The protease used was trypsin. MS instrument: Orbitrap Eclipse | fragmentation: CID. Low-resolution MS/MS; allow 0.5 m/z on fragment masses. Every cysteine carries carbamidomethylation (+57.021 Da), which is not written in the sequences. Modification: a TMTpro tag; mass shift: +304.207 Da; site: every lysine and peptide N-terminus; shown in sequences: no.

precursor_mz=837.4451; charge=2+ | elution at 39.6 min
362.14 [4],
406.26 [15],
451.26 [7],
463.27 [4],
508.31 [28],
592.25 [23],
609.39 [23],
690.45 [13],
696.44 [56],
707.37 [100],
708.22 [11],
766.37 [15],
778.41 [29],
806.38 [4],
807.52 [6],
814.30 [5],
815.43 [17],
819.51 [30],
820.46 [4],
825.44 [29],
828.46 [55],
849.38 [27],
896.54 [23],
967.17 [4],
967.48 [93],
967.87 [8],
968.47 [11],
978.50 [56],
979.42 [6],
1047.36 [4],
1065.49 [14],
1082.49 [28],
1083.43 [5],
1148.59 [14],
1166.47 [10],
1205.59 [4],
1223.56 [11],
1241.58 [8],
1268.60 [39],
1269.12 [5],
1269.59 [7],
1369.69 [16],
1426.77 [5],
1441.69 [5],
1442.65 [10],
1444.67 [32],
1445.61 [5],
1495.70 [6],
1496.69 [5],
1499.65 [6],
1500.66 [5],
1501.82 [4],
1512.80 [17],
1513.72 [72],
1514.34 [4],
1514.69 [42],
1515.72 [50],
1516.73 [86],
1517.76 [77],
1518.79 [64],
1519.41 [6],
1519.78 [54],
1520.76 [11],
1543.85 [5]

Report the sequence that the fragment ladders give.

Taking the precursor at m/z 837.4451 with its charge of 2+, we get a neutral mass of 1672.876 Da.

y ladder, read from the C-terminal end, beginning with water plus a proton (19.018):
y1 451.26: +432.24 = K(+304.21)
y2 508.31: +57.05 = G
y3 609.39: +101.08 = T
y4 696.44: +87.05 = S
y5 825.44: +129.00 = E
y6 896.54: +71.10 = A
y7 967.48: +70.94 = A
y8 1082.49: +115.01 = D
y? 1268.60: +186.11 = a gap consistent with W, or A + D, or E + G, or S + V
Between the last y ion and the whole peptide (MH+): 405.28 = T with the terminal +304.21

b fragments, read from the N-terminus, starting with one proton (1.007):
b1 406.26: +405.25 = T with the terminal +304.21
b2 463.27: +57.01 = G
b3 592.25: +128.98 = E
b4 707.37: +115.12 = D
b5 778.41: +71.04 = A
b6 849.38: +70.97 = A
b7 978.50: +129.12 = E
b8 1065.49: +86.99 = S
b9 1166.47: +100.98 = T
b10 1223.56: +57.09 = G
How far from the last b ion to MH+ minus water? 432.31 = K(+304.21)

The assignment is TGEDAAESTGK, and calculation gives its mass as 1672.876 Da.

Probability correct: 99%
Identified fragments: y1+ at 451.26 | y2+ at 508.31 | y3+ at 609.39 | y4+ at 696.44 | y5+ at 825.44 | y6+ at 896.54 | y7+ at 967.48 | y8+ at 1082.49 | y10+ at 1268.60 | b1+ at 406.26 | b2+ at 463.27 | b3+ at 592.25 | b4+ at 707.37 | b5+ at 778.41 | b6+ at 849.38 | b7+ at 978.50 | b8+ at 1065.49 | b9+ at 1166.47 | b10+ at 1223.56 | y5-H2O+ at 807.52 | b8-H2O+ at 1047.36 | b9-H2O+ at 1148.59 | b10-H2O+ at 1205.59 | precursor-H2O++ at 828.46 | b4+ isotope at 708.22 | b7+ isotope at 979.42 | y8+ isotope at 1083.43